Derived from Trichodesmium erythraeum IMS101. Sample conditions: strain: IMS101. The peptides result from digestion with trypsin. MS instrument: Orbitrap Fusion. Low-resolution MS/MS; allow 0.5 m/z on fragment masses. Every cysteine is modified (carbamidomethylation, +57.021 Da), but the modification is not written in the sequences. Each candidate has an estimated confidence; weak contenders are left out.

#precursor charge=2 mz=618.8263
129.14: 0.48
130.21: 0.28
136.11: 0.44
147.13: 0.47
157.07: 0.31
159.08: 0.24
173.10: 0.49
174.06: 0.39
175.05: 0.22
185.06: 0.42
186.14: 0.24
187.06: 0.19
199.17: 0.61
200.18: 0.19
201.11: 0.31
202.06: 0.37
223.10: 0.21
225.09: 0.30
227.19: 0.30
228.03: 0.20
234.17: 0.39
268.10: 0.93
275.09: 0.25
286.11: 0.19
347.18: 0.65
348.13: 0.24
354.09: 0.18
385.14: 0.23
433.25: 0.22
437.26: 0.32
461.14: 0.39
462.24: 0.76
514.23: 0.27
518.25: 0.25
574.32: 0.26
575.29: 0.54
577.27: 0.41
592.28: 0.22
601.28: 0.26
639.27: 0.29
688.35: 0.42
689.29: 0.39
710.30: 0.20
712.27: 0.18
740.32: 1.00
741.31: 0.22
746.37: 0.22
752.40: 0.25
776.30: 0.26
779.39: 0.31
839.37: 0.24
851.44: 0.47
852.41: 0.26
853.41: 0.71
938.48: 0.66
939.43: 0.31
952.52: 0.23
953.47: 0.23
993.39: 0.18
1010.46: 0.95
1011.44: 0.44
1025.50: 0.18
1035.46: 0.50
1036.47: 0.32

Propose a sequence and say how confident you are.
NSPSYIIDSLK
P(correct): 98%

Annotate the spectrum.
y4: 462.24
y8: 938.48
y3: 347.18
y5: 575.29
y9: 1035.46
y1-H2O: 129.14
y1: 147.13
y7: 851.44
immonium Y: 136.11
y6: 688.35
b2-NH3: 185.06
b2: 202.06
y9 isotope: 1036.47
y8 isotope: 939.43
y7 isotope: 852.41
y9++: 518.25